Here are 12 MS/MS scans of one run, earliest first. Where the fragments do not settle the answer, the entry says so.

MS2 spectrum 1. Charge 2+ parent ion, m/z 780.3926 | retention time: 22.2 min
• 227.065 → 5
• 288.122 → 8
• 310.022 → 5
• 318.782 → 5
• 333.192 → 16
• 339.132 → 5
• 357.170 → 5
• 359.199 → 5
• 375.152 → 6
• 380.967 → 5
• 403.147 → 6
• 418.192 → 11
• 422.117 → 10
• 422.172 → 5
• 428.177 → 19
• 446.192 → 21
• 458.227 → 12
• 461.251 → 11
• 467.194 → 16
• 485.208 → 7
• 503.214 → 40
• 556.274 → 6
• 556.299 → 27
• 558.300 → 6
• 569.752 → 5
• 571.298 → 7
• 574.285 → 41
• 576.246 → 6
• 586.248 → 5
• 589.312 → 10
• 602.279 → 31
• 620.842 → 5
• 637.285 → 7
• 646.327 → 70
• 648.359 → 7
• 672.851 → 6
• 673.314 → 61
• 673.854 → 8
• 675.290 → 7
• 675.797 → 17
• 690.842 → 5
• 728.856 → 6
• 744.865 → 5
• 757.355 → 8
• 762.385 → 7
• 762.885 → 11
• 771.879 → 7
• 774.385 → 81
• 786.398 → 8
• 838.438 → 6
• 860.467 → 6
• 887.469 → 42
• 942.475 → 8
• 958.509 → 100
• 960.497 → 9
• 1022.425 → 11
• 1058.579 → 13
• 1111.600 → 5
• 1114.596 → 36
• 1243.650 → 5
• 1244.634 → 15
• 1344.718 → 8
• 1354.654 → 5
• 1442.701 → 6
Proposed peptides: {"[+57.0215]-ASTEGVAIQGQQGTR": 0.70}
Fragment assignments: internal TEG at 288.122; y3 at 333.192; internal STEG at 375.152; a4 at 418.192; b4-H2O at 428.177; b4 at 446.192; y4 at 461.251; b5-H2O at 485.208; b5 at 503.214; y5-H2O at 571.298; a6 at 574.285; y5 at 589.312; b6 at 602.279; y6 at 646.327; y13^2 at 672.851; b7 at 673.314; y7-NH3 at 757.355; parent-NH3^2 at 771.879; y7 at 774.385; b8 at 786.398; y8 at 887.469; y9 at 958.509; y11 at 1114.596; y12 at 1243.650

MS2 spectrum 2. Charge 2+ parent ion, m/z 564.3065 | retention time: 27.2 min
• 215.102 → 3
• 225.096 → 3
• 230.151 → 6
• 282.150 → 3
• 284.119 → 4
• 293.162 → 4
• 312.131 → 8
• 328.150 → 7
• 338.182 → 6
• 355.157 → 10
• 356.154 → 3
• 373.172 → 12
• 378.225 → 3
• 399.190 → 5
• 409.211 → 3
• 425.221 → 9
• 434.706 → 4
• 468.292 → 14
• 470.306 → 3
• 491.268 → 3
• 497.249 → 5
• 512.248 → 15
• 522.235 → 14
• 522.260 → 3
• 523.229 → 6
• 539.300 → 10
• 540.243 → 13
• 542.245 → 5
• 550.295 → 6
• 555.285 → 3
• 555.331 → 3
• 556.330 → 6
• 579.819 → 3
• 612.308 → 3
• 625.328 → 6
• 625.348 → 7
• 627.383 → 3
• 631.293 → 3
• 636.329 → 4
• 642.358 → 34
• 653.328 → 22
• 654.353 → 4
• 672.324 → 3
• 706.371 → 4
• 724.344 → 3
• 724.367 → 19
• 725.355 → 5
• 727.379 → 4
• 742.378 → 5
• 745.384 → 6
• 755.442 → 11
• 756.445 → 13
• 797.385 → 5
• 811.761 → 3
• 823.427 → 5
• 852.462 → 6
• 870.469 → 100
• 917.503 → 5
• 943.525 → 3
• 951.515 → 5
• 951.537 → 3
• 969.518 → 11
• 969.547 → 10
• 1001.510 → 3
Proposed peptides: unknown

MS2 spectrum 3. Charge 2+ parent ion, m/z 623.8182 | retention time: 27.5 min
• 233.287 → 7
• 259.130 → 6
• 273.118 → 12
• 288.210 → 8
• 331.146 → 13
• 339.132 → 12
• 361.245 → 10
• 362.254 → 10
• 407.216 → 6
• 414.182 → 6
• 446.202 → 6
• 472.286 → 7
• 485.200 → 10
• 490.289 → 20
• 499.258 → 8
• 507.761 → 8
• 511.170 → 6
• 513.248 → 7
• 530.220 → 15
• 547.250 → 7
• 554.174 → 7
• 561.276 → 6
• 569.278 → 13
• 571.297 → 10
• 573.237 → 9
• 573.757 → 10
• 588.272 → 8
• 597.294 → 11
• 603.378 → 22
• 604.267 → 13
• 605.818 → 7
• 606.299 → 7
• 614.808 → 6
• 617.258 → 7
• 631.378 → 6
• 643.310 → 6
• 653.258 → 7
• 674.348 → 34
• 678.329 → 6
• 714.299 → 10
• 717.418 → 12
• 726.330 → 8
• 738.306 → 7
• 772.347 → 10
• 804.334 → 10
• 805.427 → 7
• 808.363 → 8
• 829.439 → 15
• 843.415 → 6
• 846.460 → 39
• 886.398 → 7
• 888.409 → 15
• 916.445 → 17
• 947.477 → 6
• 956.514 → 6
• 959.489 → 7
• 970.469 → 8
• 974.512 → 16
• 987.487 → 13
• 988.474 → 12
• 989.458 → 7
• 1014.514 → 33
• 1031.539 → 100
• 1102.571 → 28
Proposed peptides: {"[+57.0215]-SAGQENLETLK": 0.90}
Intensity explained: 45%
Fragment assignments: b3 at 273.118; y3 at 361.245; y4-H2O at 472.286; y4 at 490.289; y9-NH3^2 at 507.761; b5 at 530.220; y5 at 603.378; parent-H2O^2 at 614.808; y6 at 717.418; y7-NH3 at 829.439; y7 at 846.460; b8 at 886.398; y8-H2O at 956.514; y8 at 974.512; y9-NH3 at 1014.514; y9 at 1031.539; y10 at 1102.571

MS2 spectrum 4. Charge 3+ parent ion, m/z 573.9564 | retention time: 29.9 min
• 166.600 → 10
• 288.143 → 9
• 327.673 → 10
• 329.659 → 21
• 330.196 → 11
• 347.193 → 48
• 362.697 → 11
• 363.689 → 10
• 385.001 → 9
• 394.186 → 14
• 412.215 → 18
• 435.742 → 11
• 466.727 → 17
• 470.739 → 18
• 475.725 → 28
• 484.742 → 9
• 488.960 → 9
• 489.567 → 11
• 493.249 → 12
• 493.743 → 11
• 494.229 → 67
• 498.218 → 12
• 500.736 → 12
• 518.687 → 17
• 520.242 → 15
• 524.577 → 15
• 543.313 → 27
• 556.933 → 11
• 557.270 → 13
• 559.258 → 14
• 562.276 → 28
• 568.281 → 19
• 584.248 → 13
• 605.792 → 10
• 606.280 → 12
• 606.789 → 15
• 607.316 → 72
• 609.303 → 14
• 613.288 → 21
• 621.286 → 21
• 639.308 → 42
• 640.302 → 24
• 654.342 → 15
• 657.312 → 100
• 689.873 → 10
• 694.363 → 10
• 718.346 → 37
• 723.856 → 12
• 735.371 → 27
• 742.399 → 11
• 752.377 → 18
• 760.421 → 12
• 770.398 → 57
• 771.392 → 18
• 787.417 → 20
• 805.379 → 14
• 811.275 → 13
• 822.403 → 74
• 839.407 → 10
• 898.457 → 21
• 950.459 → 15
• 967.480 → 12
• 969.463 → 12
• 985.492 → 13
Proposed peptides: unassigned

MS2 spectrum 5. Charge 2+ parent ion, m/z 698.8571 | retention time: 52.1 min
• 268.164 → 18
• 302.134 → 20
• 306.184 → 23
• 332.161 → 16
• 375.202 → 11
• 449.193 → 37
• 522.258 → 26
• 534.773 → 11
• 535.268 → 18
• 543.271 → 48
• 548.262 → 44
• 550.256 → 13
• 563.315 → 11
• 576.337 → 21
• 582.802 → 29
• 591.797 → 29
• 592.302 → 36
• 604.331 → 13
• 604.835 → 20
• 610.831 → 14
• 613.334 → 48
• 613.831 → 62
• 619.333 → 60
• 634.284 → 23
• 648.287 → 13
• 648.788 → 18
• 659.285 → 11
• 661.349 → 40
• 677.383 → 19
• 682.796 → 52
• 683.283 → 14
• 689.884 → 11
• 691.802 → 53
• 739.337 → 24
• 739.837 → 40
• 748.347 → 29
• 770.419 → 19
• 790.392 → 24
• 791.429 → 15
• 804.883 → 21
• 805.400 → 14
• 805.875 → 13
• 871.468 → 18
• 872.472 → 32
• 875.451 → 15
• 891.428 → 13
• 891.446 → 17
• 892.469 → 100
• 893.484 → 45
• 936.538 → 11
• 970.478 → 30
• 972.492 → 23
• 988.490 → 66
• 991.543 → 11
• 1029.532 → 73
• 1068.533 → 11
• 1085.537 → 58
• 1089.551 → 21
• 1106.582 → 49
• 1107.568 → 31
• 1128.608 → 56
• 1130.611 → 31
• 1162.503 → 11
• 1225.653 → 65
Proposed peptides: {"ALEQYLKTC[+57.0215]NR picked at isotope +1": 0.20, "SKIKALADSM[+15.9949]SVM": 0.05}
More than one sequence is compatible with the scan.
Fragment assignments under the best match: y3 at 449.193; y6 at 791.429; b9-H2O at 1089.551; b9 at 1107.568

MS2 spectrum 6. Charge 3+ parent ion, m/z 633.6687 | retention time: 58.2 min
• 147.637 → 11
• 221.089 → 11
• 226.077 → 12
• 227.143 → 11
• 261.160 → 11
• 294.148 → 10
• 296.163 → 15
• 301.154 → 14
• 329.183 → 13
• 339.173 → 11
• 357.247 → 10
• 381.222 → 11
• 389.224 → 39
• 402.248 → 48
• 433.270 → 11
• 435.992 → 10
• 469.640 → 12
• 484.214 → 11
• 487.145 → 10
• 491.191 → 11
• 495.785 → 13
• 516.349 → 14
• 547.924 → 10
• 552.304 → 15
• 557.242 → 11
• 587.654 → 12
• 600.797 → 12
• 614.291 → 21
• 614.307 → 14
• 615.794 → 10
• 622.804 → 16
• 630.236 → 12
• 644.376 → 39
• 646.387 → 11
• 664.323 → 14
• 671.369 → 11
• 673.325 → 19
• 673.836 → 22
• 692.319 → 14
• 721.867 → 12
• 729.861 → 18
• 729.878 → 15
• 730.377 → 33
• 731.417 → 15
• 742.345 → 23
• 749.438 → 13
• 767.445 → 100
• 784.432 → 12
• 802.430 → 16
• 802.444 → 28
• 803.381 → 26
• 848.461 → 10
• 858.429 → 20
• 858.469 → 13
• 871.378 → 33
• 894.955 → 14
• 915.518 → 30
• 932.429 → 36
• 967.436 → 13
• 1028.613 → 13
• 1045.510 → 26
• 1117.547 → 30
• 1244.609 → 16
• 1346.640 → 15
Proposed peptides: {"[+57.0215]-ALEEQNELLSAELGGLR": 0.30}
Fragment assignments: y4 at 402.248; y6 at 644.376; b6 at 742.345; y8-H2O at 784.432; y8 at 802.444; b7 at 871.378; y9 at 915.518; b8-NH3 at 967.436; y10 at 1028.613

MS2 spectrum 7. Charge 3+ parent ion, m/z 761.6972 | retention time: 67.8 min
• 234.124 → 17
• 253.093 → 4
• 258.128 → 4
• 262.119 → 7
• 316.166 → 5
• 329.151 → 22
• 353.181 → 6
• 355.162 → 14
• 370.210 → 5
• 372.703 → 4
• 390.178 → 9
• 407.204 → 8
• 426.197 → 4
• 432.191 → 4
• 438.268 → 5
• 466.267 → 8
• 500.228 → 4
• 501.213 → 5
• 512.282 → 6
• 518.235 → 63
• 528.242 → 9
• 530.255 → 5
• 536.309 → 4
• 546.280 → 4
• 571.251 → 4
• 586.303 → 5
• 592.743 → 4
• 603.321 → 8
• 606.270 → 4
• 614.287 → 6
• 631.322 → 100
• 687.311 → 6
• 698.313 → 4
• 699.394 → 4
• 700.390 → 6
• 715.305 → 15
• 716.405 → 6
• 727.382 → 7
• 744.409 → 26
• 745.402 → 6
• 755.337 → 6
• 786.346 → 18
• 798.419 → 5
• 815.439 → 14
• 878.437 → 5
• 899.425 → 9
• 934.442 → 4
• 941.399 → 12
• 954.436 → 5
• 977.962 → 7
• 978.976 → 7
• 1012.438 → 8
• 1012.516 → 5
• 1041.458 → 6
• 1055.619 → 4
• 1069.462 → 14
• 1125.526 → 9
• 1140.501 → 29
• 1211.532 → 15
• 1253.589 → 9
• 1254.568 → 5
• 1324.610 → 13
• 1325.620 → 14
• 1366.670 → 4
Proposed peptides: {"VGSEIERMGLVMDRM[+31.9898]GSVER": 0.20, "VGSEIERMGLVM[+31.9898]DRMGSVER": 0.15}
The site of the modification is ambiguous.
Fragment assignments under the best match: b4-H2O at 355.162; y5-NH3 at 530.255; b11^2 at 586.303; y10^2 at 606.270; y10 at 1211.532; y11 at 1324.610; y11+i at 1325.620

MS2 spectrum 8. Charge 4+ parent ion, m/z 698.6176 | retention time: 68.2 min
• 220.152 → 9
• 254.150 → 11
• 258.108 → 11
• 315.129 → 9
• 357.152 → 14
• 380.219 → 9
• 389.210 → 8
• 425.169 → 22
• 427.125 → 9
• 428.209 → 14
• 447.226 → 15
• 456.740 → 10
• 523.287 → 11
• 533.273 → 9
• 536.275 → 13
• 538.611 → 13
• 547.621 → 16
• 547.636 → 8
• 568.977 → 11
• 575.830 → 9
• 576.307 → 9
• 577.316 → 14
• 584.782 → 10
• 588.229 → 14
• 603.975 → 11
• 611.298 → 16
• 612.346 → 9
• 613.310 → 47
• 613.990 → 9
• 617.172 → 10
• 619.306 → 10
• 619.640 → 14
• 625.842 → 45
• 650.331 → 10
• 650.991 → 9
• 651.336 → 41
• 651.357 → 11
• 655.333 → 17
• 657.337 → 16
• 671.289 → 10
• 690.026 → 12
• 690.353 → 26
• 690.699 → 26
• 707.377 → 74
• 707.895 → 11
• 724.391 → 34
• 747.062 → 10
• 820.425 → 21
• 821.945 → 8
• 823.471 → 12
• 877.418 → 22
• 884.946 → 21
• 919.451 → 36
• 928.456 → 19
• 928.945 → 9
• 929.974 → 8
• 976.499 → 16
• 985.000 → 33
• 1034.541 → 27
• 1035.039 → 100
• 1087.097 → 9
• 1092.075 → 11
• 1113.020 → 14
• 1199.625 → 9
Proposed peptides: {"HHYLRPSLFVYPEESLVIGSSTLF": 0.90}
Intensity explained: 41%
Fragment assignments: y3 at 380.219; y5-H2O at 536.275; b9^2 at 576.307; y6 at 611.298; b15^3 at 619.306; b15^3+i at 619.640; b10^2 at 625.842; internal PEESLV at 655.333; b17^3 at 690.026; b5-NH3 at 690.353; b5 at 707.377; y7 at 724.391; b13^2 at 820.425; y8 at 823.471; b14^2 at 884.946; b15-H2O^2 at 919.451; b15^2 at 928.456; b16-NH3^2 at 976.499; b16^2 at 985.000; b17^2 at 1034.541

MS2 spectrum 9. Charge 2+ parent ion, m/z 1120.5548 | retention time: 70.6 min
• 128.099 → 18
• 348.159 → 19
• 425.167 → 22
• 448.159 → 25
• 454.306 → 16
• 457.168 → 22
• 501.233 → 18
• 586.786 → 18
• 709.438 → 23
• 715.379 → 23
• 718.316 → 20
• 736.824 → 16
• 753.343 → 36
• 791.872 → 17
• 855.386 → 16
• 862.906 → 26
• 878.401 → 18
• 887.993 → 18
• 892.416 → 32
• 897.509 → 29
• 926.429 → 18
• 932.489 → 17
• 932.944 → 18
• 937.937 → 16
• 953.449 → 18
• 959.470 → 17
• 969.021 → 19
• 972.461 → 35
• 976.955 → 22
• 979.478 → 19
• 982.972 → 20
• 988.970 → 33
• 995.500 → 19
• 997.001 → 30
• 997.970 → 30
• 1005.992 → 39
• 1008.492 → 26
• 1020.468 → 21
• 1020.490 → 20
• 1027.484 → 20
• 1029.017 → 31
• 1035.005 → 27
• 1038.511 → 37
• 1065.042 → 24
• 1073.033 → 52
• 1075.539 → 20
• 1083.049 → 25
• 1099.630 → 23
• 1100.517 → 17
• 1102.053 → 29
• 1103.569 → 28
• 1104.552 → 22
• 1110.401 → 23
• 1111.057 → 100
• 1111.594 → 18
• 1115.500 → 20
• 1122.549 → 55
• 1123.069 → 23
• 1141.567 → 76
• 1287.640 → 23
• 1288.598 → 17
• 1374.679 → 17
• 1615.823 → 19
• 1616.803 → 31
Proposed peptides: {"FLADHGAVDTIFSLQGDSSLF": 0.80}
Fragment assignments: y7 at 753.343; b9 at 926.429; b18^2 at 937.937; y9 at 953.449; b19-H2O^2 at 972.461; b10 at 1027.484; b20-H2O^2 at 1029.017; y20-NH3^2 at 1038.511; y10 at 1100.517; b11-H2O at 1122.549; b12 at 1287.640; b13 at 1374.679; b15 at 1615.823

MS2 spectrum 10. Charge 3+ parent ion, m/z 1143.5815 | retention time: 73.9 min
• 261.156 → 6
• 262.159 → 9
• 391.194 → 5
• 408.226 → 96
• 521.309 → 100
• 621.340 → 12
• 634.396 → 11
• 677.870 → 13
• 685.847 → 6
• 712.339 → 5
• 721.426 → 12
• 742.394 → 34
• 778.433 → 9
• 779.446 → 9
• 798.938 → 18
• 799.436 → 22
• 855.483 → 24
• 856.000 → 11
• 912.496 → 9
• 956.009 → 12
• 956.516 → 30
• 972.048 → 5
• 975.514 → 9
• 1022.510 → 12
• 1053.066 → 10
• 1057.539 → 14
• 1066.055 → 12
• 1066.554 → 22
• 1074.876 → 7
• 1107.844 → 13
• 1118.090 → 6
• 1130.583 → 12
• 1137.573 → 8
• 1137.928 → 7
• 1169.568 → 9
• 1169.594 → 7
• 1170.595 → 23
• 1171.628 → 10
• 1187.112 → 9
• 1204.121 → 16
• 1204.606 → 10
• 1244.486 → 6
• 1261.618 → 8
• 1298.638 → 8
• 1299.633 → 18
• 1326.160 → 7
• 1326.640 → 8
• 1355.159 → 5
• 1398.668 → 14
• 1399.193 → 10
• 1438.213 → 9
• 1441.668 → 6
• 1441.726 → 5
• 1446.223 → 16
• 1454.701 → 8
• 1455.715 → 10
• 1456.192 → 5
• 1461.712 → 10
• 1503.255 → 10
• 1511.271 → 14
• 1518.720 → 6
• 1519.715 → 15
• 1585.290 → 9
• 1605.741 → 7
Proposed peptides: {"[+57.0215]-KPPTFGDASVIALELLNSGYEFDEGSIIFNK": 0.60, "KPPTFGD[+57.0215]ASVIALELLNSGYEFDEGSIIFNK": 0.10}
The site of the modification is ambiguous.
Fragment assignments under the best match: y2 at 261.156; y3-NH3 at 391.194; y3 at 408.226; y4 at 521.309; b12^2 at 621.340; y5 at 634.396; b13^2 at 677.870; y6 at 721.426; b14^2 at 742.394; y7 at 778.433; b15^2 at 798.938; b15^2+i at 799.436; b16^2 at 855.483; b17^2 at 912.496; b18^2 at 956.009; b19-H2O^2 at 975.514; y9 at 1022.510; b10 at 1057.539; b20^2 at 1066.055; b20^2+i at 1066.554; b21^2 at 1130.583; parent-H2O^3 at 1137.573; y10 at 1169.594; b11 at 1170.595; b22^2 at 1204.121; b23^2 at 1261.618; y11 at 1298.638; b24^2 at 1326.160; b27-NH3^2 at 1446.223; b27^2 at 1454.701; y12 at 1461.712; b28^2 at 1511.271; y13 at 1518.720; y14 at 1605.741

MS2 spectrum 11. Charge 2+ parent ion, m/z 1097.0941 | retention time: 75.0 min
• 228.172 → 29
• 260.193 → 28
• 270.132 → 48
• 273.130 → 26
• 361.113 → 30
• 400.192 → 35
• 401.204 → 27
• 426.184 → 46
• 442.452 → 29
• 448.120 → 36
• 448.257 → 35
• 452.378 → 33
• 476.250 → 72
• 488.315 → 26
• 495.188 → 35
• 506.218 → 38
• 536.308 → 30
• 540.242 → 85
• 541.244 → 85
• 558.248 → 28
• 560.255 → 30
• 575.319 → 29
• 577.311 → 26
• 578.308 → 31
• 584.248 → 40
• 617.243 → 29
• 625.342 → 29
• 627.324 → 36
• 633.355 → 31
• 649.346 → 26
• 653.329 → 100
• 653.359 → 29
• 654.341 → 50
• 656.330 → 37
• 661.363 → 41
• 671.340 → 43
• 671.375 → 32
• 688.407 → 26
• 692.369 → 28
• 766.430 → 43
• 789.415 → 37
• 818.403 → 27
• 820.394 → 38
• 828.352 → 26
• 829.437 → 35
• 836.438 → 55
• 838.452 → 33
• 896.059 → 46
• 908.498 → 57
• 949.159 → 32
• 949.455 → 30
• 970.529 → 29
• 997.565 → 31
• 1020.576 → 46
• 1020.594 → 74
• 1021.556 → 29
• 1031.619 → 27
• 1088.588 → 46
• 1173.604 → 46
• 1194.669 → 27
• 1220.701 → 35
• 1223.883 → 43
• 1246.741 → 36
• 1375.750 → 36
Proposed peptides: {"[+57.0215]-VDQGTLFELILAANYLDIK": 0.40}
Fragment assignments: y2 at 260.193; y4 at 488.315; b5-H2O at 540.242; b5 at 558.248; y5-H2O at 633.355; b6-H2O at 653.329; b6 at 671.340; y12^2 at 688.407; b7 at 818.403; y7 at 836.438; y9 at 1020.576; parent-NH3^2 at 1088.588; b10 at 1173.604; y11 at 1246.741

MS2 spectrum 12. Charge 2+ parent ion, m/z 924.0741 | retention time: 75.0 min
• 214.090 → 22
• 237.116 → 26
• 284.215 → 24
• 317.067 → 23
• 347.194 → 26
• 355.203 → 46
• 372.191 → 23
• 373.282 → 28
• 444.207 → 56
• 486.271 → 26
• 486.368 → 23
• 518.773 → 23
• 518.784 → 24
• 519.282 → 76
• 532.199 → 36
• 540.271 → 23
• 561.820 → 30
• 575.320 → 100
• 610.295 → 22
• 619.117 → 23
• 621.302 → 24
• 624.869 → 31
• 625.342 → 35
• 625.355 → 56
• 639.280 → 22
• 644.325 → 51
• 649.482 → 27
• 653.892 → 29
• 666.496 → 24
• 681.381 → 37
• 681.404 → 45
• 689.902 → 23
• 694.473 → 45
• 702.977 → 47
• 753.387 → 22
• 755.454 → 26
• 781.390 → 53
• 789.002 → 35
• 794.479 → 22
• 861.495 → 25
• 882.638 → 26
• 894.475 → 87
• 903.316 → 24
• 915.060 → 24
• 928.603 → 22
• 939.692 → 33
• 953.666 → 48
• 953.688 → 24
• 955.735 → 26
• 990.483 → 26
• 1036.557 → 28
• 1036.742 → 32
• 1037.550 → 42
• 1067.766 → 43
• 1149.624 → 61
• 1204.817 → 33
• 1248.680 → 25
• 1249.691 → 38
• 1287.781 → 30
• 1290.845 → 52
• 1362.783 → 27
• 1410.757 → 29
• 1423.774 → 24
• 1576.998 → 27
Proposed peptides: {"[+57.0215]-LTGDLSHLAAIVILLLK": 0.65}
Fragment assignments: y3 at 373.282; b4 at 444.207; y4 at 486.368; b10^2 at 518.773; b11^2 at 575.320; b6 at 644.325; b13^2 at 681.404; a7 at 753.387; b7 at 781.390; b15^2 at 794.479; y8 at 882.638; b8 at 894.475; parent-H2O^2 at 915.060; y9 at 953.666; b10 at 1036.557; b11 at 1149.624; b12 at 1248.680; b12+i at 1249.691; y12 at 1290.845

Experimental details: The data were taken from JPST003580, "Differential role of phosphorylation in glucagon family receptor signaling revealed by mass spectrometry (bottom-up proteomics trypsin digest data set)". Organism(s): Homo sapiens. The sample: strain: FreeStyle 293-F; material: cells; treatment: vehicle (DMSO); time: 10 min. Proteolytic enzyme: trypsin.